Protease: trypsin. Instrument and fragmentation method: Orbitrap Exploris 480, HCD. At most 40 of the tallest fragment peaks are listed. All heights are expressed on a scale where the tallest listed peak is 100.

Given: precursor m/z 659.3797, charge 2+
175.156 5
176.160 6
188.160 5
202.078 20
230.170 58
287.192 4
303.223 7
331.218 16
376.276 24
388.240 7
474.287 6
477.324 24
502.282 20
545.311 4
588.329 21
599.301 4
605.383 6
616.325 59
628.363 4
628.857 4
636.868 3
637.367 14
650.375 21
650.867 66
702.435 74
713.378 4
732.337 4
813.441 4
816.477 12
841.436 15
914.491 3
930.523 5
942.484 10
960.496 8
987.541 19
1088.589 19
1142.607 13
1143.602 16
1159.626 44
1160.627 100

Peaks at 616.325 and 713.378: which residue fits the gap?
The residue matching the gap of 97.053 is proline (P), residue mass 97.053.

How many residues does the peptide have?
Residues: 8.

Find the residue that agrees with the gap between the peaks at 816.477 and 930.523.
A residue mass of 114.043, that of asparagine (N), matches the observed gap of 114.046.

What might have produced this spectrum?
1. [TMT6plex]-TGNNPQTK[TMT6plex], 99%

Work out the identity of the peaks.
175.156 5 n/a
176.160 6 n/a
188.160 5 n/a
202.078 20 n/a
230.170 58 cleaved tag
287.192 4 n/a
303.223 7 a1
331.218 16 b1
376.276 24 y1
388.240 7 b2
474.287 6 a3
477.324 24 y2
502.282 20 b3
545.311 4 n/a
588.329 21 a4
599.301 4 b4-NH3
605.383 6 y3
616.325 59 b4
628.363 4 n/a
628.857 4 n/a
636.868 3 n/a
637.367 14 n/a
650.375 21 p-H2O^2
650.867 66 p-NH3^2
702.435 74 y4
713.378 4 b5
732.337 4 n/a
813.441 4 a6
816.477 12 y5
841.436 15 b6
914.491 3 a7
930.523 5 y6
942.484 10 b7
960.496 8 n/a
987.541 19 y7
1088.589 19 n/a
1142.607 13 n/a
1143.602 16 n/a
1159.626 44 n/a
1160.627 100 n/a

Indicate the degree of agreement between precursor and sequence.
-0.4 ppm, based on a calculated m/z of 659.3800.

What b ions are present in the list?
b1, b2, b3, b4, b5, b6 and b7.

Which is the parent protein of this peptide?
Deoxyguanosinetriphosphate triphosphohydrolase (EU348_08215, A0A411DU02, Chryseobacterium indologenes), residues 12 to 19; the same sequence is also encoded elsewhere (other genes: 3).